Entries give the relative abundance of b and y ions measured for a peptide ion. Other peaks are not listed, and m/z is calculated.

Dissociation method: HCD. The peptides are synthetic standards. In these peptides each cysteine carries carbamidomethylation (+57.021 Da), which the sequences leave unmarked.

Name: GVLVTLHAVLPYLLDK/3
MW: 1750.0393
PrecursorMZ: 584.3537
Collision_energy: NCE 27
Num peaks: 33
147.113 37 y1
157.097 317 b2
262.140 57 y2
270.181 200 b3
360.724 2 b7²⁺
369.250 25 b4
374.716 195 y6²⁺
375.224 127 y3
396.242 16 b8²⁺
431.258 31 y7²⁺
445.777 12 b9²⁺
470.297 8 b5
488.308 44 y4
502.319 3 b10²⁺
583.381 2 b6
584.840 268 y10²⁺
632.377 2 b12²⁺
641.382 68 y11²⁺
651.371 34 y5
691.906 400 y12²⁺
720.440 9 b7
741.440 590 y13²⁺
748.424 369 y6
791.477 63 b8
797.982 999 y14²⁺
861.508 117 y7
890.546 80 b9
960.576 75 y8
1003.630 27 b10
1031.614 105 y9
1168.672 45 y10
1281.757 4 y11
1382.804 4 y12

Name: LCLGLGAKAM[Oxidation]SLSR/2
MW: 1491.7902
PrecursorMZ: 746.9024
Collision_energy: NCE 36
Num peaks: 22
175.119 220 y1
262.151 79 y2
274.122 999 b2
375.235 36 y3
387.206 69 b3
444.228 219 b4
462.267 94 y4
468.750 102 y9²⁺
525.292 37 y10²⁺
553.803 171 y11²⁺
609.302 41 y5
610.345 132 y12²⁺
680.340 206 y6
690.360 143 y13²⁺
808.435 110 y7
879.472 119 y8
936.493 416 y9
1049.577 90 y10
1106.599 278 y11
1219.683 168 y12
1318.686 29 b13
1379.713 23 y13

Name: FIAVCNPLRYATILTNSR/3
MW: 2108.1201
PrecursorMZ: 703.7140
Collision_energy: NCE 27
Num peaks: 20
175.119 47 y1
261.160 190 b2
332.197 104 b3
376.194 54 y3
431.265 20 b4
477.242 74 y4
536.292 52 b9²⁺
590.326 120 y5
617.824 23 b10²⁺
702.902 56 y12²⁺
703.866 448 b12²⁺
759.923 55 y13²⁺
760.408 36 b13²⁺
804.457 111 y7
816.950 19 b14²⁺
839.938 324 y14²⁺
867.474 31 b15²⁺
889.473 219 y15²⁺
924.991 999 y16²⁺
981.533 23 y17²⁺

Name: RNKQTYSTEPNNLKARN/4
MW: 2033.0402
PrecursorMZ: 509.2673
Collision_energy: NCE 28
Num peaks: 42
244.651 35 y4²⁺
264.156 71 b4²⁺
271.151 47 b2
289.162 19 y2
301.193 61 y5²⁺
314.680 193 b5²⁺
358.214 47 y6²⁺
360.199 222 y3
370.184 8 b9³⁺
386.207 10 y10³⁺
396.212 205 b6²⁺
399.246 193 b3
415.236 13 y7²⁺
439.728 57 b7²⁺
463.762 718 y8²⁺
469.572 14 y12³⁺
478.564 46 b12³⁺
488.294 348 y4
490.251 37 b8²⁺
503.255 20 y13³⁺
516.258 13 b13³⁺
527.305 129 b4
528.283 137 y9²⁺
545.941 24 y14³⁺
554.773 251 b9²⁺
578.807 386 y10²⁺
601.378 69 y5
603.299 18 b10²⁺
622.323 999 y11²⁺
628.353 41 b5
660.321 119 b11²⁺
703.855 295 y12²⁺
715.421 36 y6
717.342 139 b12²⁺
754.379 138 y13²⁺
773.884 24 b13²⁺
791.416 18 b6
829.464 11 y7
878.448 11 b7
926.517 91 y8
1055.559 9 y9
1108.538 14 b9

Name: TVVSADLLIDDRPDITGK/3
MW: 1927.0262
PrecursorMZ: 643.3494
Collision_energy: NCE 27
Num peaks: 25
147.113 40 y1
201.123 420 b2
204.134 33 y2
300.192 50 b3
305.182 33 y3
387.224 9 b4
418.266 33 y4
451.241 25 y8²⁺
458.261 14 b5
565.296 24 y10²⁺
621.838 57 y11²⁺
630.346 12 y6
678.380 63 y12²⁺
686.372 10 b7
735.894 102 y13²⁺
771.412 127 y14²⁺
786.447 31 y7
814.928 458 y15²⁺
864.462 999 y16²⁺
901.474 41 y8
913.997 18 y17²⁺
1016.501 52 y9
1129.585 57 y10
1142.594 7 b11
1242.669 32 y11

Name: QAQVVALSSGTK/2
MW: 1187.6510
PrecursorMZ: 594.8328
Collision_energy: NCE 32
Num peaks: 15
147.113 87 y1
200.103 242 b2
248.160 49 y2
305.182 114 y3
328.162 284 b3
392.214 199 y4
427.230 53 b4
479.246 426 y5
526.298 17 b5
592.330 344 y6
663.367 963 y7
762.436 999 y8
861.504 478 y9
989.563 331 y10
1060.600 76 y11

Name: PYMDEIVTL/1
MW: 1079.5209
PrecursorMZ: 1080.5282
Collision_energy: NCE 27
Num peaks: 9
233.150 11 y2
261.123 220 b2
332.218 11 y3
392.164 187 b3
507.191 522 b4
636.233 999 b5
749.317 820 b6
848.386 338 b7
949.434 107 b8

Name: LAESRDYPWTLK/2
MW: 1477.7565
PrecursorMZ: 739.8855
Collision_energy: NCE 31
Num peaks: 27
147.113 999 y1
260.197 868 y2
314.171 45 b3
361.245 651 y3
418.201 102 b7²⁺
466.727 262 b8²⁺
547.324 103 y4
557.304 103 b5
559.767 179 b9²⁺
583.304 525 y9²⁺
610.291 310 b10²⁺
644.377 405 y5
647.825 92 y10²⁺
666.833 131 b11²⁺
672.331 759 b6
683.344 176 y11²⁺
807.440 429 y6
835.394 928 b7
922.467 76 y7
932.447 91 b8
1078.568 19 y8
1118.526 596 b9
1165.600 79 y9
1219.574 721 b10
1294.643 88 y10
1332.658 443 b11
1365.680 57 y11

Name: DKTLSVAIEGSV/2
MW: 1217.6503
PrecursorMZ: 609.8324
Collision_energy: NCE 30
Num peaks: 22
118.086 865 y1
205.118 999 y2
244.129 579 b2
262.140 390 y3
345.177 182 b3
358.203 135 b7²⁺
391.182 559 y4
414.745 115 b8²⁺
479.266 136 b9²⁺
504.266 209 y5
507.777 56 b10²⁺
545.293 151 b5
551.293 130 b11²⁺
575.304 297 y6
644.361 530 b6
674.372 64 y7
715.398 711 b7
761.404 35 y8
828.483 643 b8
957.525 359 b9
1014.547 231 b10
1101.579 142 b11